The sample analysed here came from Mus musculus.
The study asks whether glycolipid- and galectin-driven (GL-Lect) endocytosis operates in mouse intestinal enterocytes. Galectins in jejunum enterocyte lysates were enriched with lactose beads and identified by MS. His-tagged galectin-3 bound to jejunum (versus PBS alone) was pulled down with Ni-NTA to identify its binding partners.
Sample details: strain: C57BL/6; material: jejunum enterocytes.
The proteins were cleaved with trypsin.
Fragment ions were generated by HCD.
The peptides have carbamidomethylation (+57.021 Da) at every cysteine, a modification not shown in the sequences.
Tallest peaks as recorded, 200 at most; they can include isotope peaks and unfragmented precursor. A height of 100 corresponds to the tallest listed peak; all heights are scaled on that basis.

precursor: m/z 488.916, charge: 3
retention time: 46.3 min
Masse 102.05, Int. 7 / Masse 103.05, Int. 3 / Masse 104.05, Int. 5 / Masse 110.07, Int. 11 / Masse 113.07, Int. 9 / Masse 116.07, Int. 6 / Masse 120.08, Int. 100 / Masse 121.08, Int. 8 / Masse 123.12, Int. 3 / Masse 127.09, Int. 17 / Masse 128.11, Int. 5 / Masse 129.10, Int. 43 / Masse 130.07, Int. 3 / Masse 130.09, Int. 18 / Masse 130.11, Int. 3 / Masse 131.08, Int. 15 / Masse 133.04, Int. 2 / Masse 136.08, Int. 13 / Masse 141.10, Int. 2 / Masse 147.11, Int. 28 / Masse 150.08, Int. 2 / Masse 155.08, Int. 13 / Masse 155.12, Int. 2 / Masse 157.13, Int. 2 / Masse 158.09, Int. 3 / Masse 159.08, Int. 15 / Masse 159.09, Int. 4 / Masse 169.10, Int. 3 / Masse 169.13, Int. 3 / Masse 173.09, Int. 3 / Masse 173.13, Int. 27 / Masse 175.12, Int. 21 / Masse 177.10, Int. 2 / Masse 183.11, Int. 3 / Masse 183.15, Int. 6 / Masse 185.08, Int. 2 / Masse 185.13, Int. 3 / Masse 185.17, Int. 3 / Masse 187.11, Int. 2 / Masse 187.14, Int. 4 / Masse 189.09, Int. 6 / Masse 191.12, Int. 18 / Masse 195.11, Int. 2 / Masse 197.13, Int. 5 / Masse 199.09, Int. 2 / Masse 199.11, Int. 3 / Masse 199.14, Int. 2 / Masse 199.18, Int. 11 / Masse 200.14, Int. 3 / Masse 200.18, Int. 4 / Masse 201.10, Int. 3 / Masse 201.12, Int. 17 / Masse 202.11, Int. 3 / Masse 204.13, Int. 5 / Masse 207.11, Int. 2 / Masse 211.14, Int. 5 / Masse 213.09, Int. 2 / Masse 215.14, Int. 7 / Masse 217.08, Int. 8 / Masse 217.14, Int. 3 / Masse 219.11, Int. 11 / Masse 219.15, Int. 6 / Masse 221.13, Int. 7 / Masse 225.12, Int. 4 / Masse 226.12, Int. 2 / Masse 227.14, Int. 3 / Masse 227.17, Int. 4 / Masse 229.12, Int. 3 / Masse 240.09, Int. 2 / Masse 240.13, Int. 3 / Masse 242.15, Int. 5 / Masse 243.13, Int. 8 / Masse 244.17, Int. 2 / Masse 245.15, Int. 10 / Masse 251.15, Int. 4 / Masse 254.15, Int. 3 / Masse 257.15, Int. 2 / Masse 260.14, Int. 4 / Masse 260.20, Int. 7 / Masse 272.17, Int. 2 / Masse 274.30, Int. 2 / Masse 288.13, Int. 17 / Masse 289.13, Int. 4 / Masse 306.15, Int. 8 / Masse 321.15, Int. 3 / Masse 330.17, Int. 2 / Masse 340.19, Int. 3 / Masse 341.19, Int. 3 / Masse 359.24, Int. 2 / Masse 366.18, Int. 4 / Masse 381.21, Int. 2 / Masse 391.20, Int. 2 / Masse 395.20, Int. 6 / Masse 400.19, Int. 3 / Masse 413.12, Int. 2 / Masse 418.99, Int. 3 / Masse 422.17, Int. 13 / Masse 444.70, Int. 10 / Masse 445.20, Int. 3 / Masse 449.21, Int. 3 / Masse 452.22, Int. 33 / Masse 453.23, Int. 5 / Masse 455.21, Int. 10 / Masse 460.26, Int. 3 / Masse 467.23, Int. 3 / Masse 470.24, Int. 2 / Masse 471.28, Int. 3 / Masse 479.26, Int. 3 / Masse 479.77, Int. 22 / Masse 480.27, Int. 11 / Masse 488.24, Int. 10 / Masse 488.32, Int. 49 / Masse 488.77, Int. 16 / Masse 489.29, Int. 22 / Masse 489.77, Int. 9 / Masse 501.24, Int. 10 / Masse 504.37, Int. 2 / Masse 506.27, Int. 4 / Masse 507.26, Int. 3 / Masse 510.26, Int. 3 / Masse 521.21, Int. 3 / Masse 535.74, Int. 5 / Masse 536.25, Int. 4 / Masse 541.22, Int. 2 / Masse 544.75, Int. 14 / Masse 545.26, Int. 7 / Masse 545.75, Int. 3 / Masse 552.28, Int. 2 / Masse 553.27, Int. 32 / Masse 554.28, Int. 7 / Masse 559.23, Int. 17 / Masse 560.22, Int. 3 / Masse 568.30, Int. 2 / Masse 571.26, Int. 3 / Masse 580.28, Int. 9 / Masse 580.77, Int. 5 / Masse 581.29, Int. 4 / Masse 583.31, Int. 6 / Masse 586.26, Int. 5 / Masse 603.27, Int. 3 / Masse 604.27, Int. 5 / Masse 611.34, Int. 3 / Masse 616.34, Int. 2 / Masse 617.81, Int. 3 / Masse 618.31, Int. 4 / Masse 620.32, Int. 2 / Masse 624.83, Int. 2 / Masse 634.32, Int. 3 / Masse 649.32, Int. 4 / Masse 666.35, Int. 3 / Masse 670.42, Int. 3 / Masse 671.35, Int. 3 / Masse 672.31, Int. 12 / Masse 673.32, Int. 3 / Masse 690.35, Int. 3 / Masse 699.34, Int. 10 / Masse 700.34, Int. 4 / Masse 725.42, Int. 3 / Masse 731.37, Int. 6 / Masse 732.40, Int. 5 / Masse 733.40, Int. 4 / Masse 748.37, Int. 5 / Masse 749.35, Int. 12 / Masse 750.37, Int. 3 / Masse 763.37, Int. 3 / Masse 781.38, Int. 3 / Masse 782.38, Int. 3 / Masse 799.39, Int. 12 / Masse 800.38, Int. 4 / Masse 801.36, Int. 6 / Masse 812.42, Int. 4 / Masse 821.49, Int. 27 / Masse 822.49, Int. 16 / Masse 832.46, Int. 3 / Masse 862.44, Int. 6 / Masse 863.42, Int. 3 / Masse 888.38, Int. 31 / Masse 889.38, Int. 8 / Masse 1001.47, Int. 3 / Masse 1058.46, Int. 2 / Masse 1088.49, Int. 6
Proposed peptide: SEKPLEDLTGGYR
Reliability: very likely, 90%
Not ruled out: none
Modified residues: none | Calculated monoisotopic mass: 1463.7256 Da | Bond coverage: 8 of 12 | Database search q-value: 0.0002 | Source protein: Optineurin (Optn, Q8K3K8)
Peak assignments: 102.05 is imm. E; 136.08 is imm. Y; 158.09 is y1-NH3; 173.09 is b3(2+); 175.12 is y1; 189.09 is a2; 217.08 is b2; 321.15 is y2-NH3; 391.20 is y7(2+); 395.20 is y3; 400.19 is b7(2+); 452.22 is y4; 453.23 is y4 M+1; 507.26 is b9(2+); 552.28 is y10-NH3(2+); 553.27 is y5; 554.28 is y5 M+1; 624.83 is y11(2+); 666.35 is y6; 763.37 is y7-H2O; 781.38 is y7; 799.39 is b7
Looks chimeric with: GTFASLSELHCDK (3+), giving 147.11 is y1; 159.08 is b2; 306.15 is b3; 422.17 is y3; 559.23 is y4; 672.31 is y5; 801.36 is y6; 888.38 is y7; 1001.47 is y8